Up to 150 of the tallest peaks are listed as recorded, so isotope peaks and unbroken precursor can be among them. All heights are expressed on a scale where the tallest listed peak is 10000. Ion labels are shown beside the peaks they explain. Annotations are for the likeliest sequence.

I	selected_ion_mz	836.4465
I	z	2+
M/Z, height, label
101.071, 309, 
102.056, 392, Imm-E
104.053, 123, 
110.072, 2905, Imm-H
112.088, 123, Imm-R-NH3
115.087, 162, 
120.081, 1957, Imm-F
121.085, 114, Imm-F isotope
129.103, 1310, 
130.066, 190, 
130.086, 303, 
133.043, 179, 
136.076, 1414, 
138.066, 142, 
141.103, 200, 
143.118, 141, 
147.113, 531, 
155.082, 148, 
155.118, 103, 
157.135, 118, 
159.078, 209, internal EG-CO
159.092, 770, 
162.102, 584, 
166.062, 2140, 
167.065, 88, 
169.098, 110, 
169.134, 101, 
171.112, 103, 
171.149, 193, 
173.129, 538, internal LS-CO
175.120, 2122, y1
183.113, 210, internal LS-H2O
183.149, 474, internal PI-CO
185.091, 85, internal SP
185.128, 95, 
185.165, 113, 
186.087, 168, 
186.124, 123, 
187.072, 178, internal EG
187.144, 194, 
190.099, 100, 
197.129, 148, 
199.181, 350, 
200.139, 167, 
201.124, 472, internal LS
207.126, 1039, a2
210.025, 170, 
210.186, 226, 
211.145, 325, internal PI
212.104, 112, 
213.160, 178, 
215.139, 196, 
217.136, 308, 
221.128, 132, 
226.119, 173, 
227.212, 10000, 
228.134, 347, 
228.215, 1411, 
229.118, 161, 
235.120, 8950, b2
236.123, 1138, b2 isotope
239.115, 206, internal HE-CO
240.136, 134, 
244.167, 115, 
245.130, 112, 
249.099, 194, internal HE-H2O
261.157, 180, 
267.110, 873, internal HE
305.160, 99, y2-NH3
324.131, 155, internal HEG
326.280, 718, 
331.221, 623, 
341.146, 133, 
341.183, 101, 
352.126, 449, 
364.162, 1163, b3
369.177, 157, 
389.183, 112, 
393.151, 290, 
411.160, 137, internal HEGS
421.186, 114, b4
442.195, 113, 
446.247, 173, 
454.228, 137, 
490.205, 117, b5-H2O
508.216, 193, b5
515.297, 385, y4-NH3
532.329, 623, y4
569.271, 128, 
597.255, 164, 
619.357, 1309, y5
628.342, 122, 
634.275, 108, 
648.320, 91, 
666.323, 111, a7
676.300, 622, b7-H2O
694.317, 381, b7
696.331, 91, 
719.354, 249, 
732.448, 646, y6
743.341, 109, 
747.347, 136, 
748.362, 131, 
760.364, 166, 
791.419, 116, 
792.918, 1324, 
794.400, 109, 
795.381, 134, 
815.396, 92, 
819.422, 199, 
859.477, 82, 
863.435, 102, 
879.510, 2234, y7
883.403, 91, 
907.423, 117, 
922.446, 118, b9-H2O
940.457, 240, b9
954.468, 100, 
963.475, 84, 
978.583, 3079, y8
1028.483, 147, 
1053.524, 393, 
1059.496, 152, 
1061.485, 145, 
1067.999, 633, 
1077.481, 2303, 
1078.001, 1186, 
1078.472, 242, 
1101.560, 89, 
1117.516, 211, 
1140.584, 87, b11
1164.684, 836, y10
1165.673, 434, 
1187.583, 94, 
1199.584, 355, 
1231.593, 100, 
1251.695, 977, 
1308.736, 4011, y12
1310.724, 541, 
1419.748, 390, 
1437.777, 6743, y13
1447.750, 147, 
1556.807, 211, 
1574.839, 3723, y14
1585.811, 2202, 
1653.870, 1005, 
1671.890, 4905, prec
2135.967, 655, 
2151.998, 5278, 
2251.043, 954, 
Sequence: PHEGSSVVFLSPIFR
Certainty: almost certain, 99%
Lower-ranked matches: none
Theoretical neutral mass: 1670.8780 Da; Error: +0.2 ppm; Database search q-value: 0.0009; Neutral mass: 1670.878 Da; Peptide ends: one end was not made by the enzyme; Stretches of unproven order: S6-V7, P12-F14

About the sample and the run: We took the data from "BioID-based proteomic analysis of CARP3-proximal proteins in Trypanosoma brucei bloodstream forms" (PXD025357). The biological material was derived from Trypanosoma brucei. Sample details: material: cells; time: bloodstream form. Enzymatic digestion was performed using trypsin. MS instrument: Q Exactive. Peaks come from MaxQuant's processed lists, in which most multiply charged fragments are given as 1+.